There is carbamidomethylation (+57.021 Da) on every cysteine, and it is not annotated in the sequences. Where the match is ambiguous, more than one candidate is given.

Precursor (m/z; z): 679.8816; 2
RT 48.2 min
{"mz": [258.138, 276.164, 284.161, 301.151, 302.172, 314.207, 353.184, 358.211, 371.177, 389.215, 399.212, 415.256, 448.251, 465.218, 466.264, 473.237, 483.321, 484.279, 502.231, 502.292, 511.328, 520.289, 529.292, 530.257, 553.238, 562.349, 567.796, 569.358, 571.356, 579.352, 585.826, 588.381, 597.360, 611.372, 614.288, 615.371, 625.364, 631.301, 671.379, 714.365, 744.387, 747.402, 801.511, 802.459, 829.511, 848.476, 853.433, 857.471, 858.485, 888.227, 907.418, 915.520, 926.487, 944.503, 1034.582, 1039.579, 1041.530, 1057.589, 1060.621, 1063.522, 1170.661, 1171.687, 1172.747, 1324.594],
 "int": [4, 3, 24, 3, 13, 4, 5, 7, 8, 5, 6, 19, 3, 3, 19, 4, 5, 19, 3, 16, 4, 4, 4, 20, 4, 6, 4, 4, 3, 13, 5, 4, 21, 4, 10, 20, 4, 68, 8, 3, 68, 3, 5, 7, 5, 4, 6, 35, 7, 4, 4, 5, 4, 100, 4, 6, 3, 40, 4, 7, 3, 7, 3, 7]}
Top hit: STILSLITGDNPK
Chance of being right: 99%
Calculated monoisotopic mass: 1357.7453 Da; Precursor error: +2.5 ppm; Bond coverage: 9 of 12; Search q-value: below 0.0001; Residues whose order the peaks leave open: S1-T2, N11-K13
Fragment annotation: 358.211 y3 | 473.237 y4 | 530.257 y5 | 631.301 y6 | 744.387 y7 | 857.471 y8 | 944.503 y9 | 1057.589 y10 | 529.292 y10^2 | 1170.661 y11 | 302.172 b3 | 415.256 b4 | 502.292 b5 | 615.371 b6 | 829.511 b8 | 614.288 y6-NH3 | 926.487 y9-H2O | 1039.579 y10-H2O | 520.289 y10-H2O^2 | 284.161 b3-H2O | 484.279 b5-H2O | 597.360 b6-H2O | 801.511 a8 | 671.379 parent-NH3^2 | 314.207 ILS internal

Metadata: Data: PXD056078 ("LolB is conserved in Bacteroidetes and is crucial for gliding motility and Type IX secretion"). The material is from Flavobacterium johnsoniae. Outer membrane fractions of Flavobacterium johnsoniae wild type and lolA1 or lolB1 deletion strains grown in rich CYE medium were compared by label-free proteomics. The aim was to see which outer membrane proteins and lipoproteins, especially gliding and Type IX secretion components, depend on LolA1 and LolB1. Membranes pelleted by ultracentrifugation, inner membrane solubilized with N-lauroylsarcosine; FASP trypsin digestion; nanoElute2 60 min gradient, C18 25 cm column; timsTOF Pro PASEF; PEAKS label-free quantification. Protein digestion was performed with trypsin. Spectra from timsTOF Pro.